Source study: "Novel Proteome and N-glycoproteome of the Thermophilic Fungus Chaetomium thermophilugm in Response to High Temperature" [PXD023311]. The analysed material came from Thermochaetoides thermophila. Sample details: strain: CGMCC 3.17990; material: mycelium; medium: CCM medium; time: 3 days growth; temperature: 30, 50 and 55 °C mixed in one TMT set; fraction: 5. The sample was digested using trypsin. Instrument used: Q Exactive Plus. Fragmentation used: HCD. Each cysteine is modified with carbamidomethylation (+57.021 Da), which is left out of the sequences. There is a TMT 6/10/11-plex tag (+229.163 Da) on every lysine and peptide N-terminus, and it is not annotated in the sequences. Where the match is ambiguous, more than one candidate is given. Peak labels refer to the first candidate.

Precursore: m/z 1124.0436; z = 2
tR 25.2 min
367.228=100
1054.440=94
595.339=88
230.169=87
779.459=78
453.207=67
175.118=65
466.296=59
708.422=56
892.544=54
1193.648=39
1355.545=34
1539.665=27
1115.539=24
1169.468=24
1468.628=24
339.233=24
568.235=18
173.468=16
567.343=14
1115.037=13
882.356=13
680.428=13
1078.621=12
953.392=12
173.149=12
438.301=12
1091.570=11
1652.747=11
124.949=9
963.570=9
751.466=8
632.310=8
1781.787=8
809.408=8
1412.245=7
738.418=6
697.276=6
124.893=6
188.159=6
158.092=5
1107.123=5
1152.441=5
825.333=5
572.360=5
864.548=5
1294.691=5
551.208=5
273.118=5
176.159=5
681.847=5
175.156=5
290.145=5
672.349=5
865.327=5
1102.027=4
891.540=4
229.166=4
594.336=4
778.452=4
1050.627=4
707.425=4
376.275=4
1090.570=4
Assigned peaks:
175.12 → y1
290.15 → y2
453.21 → y3
568.24 → y4
697.28 → y5
825.33 → y6
882.36 → y7
953.39 → y8
1054.44 → y9
1169.47 → y10
1355.55 → y11
1468.63 → y12
1539.67 → y13
1652.75 → y14
1781.79 → y15
367.23 → b1
466.30 → b2
595.34 → b3
708.42 → b4
779.46 → b5
892.54 → b6
1078.62 → b7
1193.65 → b8
1294.69 → b9
158.09 → y1-NH3
273.12 → y2-NH3
551.21 → y4-NH3
865.33 → y7-NH3
1152.44 → y10-NH3
339.23 → a1
438.30 → a2
567.34 → a3
680.43 → a4
751.47 → a5
864.55 → a6
1050.63 → a7
1115.04 → precursor-H2O++
1115.54 → precursor-NH3++
230.17 → tag ion
Suggested sequence: HVELALWDTAGQEDYDR - 99%
Molecular formula: C96[13C]4H148N25[15N]O33
Mass error: -3.6 ppm
Matched intensity: 88%
Backbone bonds with an ion: 16 of 16
Protein match: GTP-binding protein rho1-like protein (CTHT_0013650, G0S1H8)
Location: 53-69
Taxon: Chaetomium thermophilum
Residues the ladder does not order: none